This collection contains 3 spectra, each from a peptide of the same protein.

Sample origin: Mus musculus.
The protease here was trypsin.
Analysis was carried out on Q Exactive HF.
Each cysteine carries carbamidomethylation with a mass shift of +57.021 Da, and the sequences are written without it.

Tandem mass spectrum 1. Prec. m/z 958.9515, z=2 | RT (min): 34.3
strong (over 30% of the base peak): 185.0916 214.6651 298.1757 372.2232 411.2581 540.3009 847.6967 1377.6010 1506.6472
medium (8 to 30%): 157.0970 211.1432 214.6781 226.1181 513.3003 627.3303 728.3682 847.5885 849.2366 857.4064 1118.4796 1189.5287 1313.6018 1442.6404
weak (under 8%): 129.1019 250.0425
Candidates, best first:
1) SPLIESTANM(ox)ENNQPQK | 99%
Interpreted peaks:
y1-18: 129.1019
a2: 157.0970
b2: 185.0916
int(PL): 211.1432
int(QP): 226.1181
b3: 298.1757
y3: 372.2232
b4: 411.2581
b5: 540.3009
b6: 627.3303
b7: 728.3682
y7: 857.4064
y9: 1118.4796
b11: 1189.5287
y12-64: 1313.6018
y12: 1377.6010
y13-64: 1442.6404
y13: 1506.6472

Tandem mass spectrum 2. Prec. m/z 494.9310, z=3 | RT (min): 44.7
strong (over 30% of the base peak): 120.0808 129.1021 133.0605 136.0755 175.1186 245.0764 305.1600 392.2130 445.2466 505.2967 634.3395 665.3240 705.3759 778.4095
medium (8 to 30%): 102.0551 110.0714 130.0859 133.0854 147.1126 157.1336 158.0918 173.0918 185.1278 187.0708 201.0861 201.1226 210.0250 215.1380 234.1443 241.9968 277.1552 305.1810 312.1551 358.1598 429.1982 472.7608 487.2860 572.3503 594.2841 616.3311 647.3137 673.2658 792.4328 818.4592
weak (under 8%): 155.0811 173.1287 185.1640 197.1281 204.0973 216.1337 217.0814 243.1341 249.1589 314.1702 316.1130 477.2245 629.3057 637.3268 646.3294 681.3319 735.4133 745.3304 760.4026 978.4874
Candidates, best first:
1) KTGSYGALAEISASK | 99%
Interpreted peaks:
imm E: 102.0551
y1-18: 129.1021
y1-17: 130.0859
imm Y: 136.0755
y1: 147.1126
int(AL-28): 157.1336
int(AE-28): 173.0918
int(IS-28): 173.1287
int(AL): 185.1278
int(AE): 201.0861
int(IS): 201.1226
int(EI-28): 215.1380
y2-18: 216.1337
y2: 234.1443
int(EI): 243.1341
y3: 305.1810
int(LAE): 314.1702
y4: 392.2130
y5-18: 487.2860
y5: 505.2967
b6: 594.2841
y6-18: 616.3311
y6: 634.3395
a7: 637.3268
b7-18: 647.3137
b7: 665.3240
y7: 705.3759
b8-18: 760.4026
b8: 778.4095
y8: 818.4592
b10: 978.4874

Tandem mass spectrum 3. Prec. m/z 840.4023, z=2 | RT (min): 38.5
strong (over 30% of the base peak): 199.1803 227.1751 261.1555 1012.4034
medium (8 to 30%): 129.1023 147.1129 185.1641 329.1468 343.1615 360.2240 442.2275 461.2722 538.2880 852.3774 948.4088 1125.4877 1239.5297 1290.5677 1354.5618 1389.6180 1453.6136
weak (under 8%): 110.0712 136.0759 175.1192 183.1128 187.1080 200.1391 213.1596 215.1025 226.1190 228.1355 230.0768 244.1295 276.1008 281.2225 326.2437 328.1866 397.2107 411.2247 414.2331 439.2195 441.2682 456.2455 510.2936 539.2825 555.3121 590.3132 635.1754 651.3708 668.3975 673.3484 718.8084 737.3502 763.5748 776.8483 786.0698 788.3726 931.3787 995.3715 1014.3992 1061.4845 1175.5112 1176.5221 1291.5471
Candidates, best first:
1) ILVDNLCDM(ox)ETVNK | 99%
Interpreted peaks:
y1-18: 129.1023
y1: 147.1129
int(LV-28): 185.1641
int(VD-28): 187.1080
a2: 199.1803
int(NL-28): 200.1391
int(LV): 213.1596
int(VD): 215.1025
b2: 227.1751
int(NL): 228.1355
int(DN): 230.0768
y2-17: 244.1295
y2: 261.1555
b3: 326.2437
int(LVD): 328.1866
int(VDN): 329.1468
int(DNL): 343.1615
y3: 360.2240
b4: 441.2682
int(LVDN): 442.2275
y4: 461.2722
b5-17: 538.2880
b5: 555.3121
y5: 590.3132
b6-17: 651.3708
b6: 668.3975
y6-64: 673.3484
y12-17^2: 718.8084
y6: 737.3502
y7-64: 788.3726
y7: 852.3774
y8-64: 948.4088
y8-17: 995.3715
y8: 1012.4034
y9: 1125.4877
y10: 1239.5297
y11-64: 1290.5677
y11: 1354.5618
y12: 1453.6136

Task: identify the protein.
Protein phosphatase 1 regulatory subunit 12A (Ppp1r12a, Q9DBR7).

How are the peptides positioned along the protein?
ILVDNLCDMETVNK (250-263), SPLIESTANMENNQPQK (299-315), KTGSYGALAEISASK (442-456).

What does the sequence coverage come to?
Covered residues: 46/1029 (4%).